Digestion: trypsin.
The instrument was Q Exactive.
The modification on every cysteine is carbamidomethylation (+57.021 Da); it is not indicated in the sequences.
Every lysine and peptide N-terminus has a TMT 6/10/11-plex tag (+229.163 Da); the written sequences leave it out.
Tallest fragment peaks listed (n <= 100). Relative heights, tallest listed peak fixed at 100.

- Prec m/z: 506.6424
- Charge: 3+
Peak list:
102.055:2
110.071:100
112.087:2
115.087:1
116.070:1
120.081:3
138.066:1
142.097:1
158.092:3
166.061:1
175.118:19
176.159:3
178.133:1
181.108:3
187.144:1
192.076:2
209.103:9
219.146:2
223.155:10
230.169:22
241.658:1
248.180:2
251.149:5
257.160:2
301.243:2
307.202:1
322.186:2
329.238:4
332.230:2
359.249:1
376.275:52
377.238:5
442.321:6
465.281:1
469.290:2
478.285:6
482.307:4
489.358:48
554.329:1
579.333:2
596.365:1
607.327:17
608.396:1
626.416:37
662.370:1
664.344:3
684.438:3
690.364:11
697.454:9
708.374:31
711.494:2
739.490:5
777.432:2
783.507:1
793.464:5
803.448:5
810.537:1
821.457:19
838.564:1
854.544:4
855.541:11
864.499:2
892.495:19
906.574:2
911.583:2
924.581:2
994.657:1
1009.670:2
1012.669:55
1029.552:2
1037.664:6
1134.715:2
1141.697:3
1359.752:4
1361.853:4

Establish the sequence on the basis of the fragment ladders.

In neutral form, the 3+ precursor at m/z 506.6424 has a mass of 1516.905 Da.

y ladder, starting at 19.018 for water plus a proton, read from the C-terminus:
y1 376.275: +357.257 = K(+229.16)
y2 489.358: +113.083 = L/I
y3 626.416: +137.058 = H
y4 697.454: +71.038 = A
y5 810.537: +113.083 = L/I
y6 911.583: +101.046 = T
Last y ion to MH+: 606.33 = a stretch that the mass alone does not identify

In the b series, reading runs from the N-terminus and begins at a proton (1.007):
b1 377.238: +376.231 = F with the terminal +229.16
b2 478.285: +101.047 = T
b3 607.327: +129.042 = E
b4 708.374: +101.047 = T
b5 821.457: +113.083 = L/I
b6 892.495: +71.038 = A
b7 1029.552: +137.057 = H
Interval from the last b ion to the full peptide (MH+ less H2O): 470.35 = a gap, perhaps K(+229.16) + L/I

The spectrum is assigned to FTETLAHIK, calculated mass 1516.902 Da. These steps cannot tell L from I.

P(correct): 99%
Explained peaks: {"imm(H)": 110.071, "y1": 376.275, "y2": 489.358, "y3": 626.416, "b4": 708.374, "cleaved tag": 230.169, "b6": 892.495, "b5": 821.457, "b3": 607.327, "b4-H2O": 690.364, "int. HI-CO": 223.155, "y4": 697.454, "int. AH": 209.103, "b2": 478.285, "b1": 377.238, "int. HI": 251.149, "b5-H2O": 803.448, "a5": 793.464, "int. AH-CO": 181.108, "imm(F)": 120.081, "b7": 1029.552, "a3": 579.333, "imm(E)": 102.055, "int. LAH": 322.186, "a6": 864.499, "y6": 911.583, "y5": 810.537, "y1-NH3": 359.249}